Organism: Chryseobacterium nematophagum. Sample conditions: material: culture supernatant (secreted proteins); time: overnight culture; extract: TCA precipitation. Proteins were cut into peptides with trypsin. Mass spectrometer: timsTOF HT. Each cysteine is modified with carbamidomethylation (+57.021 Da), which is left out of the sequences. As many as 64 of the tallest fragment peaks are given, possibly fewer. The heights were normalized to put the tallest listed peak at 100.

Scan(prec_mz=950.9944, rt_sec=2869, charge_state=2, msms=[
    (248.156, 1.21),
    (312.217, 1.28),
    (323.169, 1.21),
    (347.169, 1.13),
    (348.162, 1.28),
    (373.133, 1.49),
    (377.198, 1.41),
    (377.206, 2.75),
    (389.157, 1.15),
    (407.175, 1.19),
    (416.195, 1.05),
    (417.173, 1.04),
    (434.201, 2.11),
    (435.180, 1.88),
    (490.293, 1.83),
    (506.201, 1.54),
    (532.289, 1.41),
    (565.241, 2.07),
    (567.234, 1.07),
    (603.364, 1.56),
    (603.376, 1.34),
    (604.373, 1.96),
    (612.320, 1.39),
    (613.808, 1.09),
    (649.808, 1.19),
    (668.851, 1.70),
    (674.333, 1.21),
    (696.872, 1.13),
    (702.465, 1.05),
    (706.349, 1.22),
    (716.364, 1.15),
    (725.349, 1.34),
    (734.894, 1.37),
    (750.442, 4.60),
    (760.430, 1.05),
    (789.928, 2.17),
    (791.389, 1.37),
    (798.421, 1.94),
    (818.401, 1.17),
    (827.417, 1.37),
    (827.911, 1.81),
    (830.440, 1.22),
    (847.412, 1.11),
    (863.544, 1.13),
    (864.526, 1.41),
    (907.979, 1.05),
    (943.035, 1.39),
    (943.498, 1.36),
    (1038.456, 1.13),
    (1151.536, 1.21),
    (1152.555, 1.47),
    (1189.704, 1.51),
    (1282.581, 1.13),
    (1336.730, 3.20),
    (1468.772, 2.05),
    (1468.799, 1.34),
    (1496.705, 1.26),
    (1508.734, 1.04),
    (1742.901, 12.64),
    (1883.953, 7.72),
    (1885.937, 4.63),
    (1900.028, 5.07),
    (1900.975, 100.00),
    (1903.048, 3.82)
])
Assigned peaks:
- 248.156: y2 +TK
- 377.206: y3 +E
- 490.293: y4 +L
- 603.376: y5 +L
- 750.442: y6 +F
- 1336.730: y11
- 798.421: y13 2+ +QM
- 1742.901: y14 +F
- 434.201: b4
- 565.241: b5 +M
- 1038.456: b9
- 1151.536: b10 +L
- 649.808: b11 2+ +F
- 706.349: b12 2+ +L
- 827.417: b14 2+ +LE
- 1189.704: y10-H2O
- 416.195: b4-H2O
- 417.173: b4-NH3
- 818.401: b14-H2O 2+
- 1900.975: parent
- 347.169: int(AFQ)
- 407.175: int(FQM)
- 827.911: b14 2+ M+1
Sequence: SAFQMEESKLFLLETK, confident
Modifications: none | Chemical formula: C86H137N19O27S | Precursor mass error: +4.8 ppm | Intensity explained: 68% | Protein match: Imidazolonepropionase (D1632_17400, A0A3M7L651) | Position in protein: 225-240 | Taxon: Chryseobacterium nematophagum | Residues the ladder does not order: S1-A2, E6-K9, T15-K16